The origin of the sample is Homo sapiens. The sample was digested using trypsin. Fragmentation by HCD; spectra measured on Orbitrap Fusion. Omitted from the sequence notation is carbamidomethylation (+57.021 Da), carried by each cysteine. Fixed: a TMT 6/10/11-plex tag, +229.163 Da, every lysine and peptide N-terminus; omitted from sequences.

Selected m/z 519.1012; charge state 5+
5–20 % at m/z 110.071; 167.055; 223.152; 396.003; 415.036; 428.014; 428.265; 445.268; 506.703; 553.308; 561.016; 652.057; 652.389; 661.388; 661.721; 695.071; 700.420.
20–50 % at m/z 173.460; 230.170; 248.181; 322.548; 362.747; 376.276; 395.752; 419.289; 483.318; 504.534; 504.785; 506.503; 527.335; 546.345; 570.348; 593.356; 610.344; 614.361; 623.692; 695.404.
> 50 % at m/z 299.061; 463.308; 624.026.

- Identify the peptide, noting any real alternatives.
  1. KHLQQEKECLM[Oxidation]SK 0.99

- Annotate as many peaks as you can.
  110.071 -> immonium H, 223.152 -> y2-H2O++, 230.170 -> whole tag, 322.548 -> b4+++, 362.747 -> b2++, 376.276 -> y1+, 419.289 -> b3++, 463.308 -> y2+, 483.318 -> b4++, 527.335 -> b7+++, 546.345 -> y3-CH4SO+, 570.348 -> b8+++, 610.344 -> y3+, 623.692 -> b9+++, 624.026 -> b9+++ isotope, 661.388 -> b10+++, 661.721 -> b10+++ isotope

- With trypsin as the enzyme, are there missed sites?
  2, after K1 and K7.

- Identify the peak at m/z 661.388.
  For m/z 661.388, the assignment is b10+++: the first 10 residues (KHLQQEKECL), charge 3+.